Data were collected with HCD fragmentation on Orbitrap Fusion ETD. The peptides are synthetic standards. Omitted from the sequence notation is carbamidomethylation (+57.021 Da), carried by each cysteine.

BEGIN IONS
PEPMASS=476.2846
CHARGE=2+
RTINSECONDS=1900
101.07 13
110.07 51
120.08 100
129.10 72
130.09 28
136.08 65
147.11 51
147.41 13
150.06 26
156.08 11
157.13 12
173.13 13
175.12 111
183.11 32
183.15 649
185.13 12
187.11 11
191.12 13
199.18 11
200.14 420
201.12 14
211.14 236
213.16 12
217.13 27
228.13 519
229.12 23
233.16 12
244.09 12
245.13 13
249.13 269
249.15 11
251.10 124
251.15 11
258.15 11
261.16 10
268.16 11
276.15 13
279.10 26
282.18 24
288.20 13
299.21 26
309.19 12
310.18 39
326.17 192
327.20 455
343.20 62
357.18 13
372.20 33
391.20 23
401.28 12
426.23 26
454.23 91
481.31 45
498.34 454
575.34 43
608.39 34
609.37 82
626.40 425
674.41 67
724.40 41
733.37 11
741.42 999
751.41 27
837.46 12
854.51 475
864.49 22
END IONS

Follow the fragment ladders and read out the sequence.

Neutral precursor mass: 950.555 Da, from m/z 476.2846 at charge 2+.

y ladder, starting at 19.018 for water plus a proton, read from the C-terminus:
y1 175.12: +156.10 = R
y2 288.20: +113.08 = L/I
y3 401.28: +113.08 = L/I
y4 498.34: +97.06 = P
y5 626.40: +128.06 = Q
y6 741.42: +115.02 = D
y7 854.51: +113.09 = L/I
Intact peptide (MH+) less the final y ion: 97.05 = P

b ladder, read from the N-terminal end, beginning with a proton (1.007):
b2 211.14: +210.13 = a gap that could be L/I + P
b3 326.17: +115.03 = D
b4 454.23: +128.06 = Q

The peptide comes out as PLDQPLLR, calculated mass 950.555 Da. Note that the steps do not separate L from I.

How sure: 99%
Annotated peaks: 741.42 -> y6 | 183.15 -> a2 | 854.51 -> y7 | 498.34 -> y4 | 626.40 -> y5 | 211.14 -> b2 | 326.17 -> b3 | 175.12 -> y1 | 454.23 -> b4 | 609.37 -> y5-NH3 | 481.31 -> y4-NH3 | 724.40 -> y6-NH3 | 426.23 -> a4 | 229.12 -> LD internal | 201.12 -> LD-CO internal | 288.20 -> y2 | 357.18 -> LDQ internal | 101.07 -> imm. Q | 401.28 -> y3 | 244.09 -> DQ internal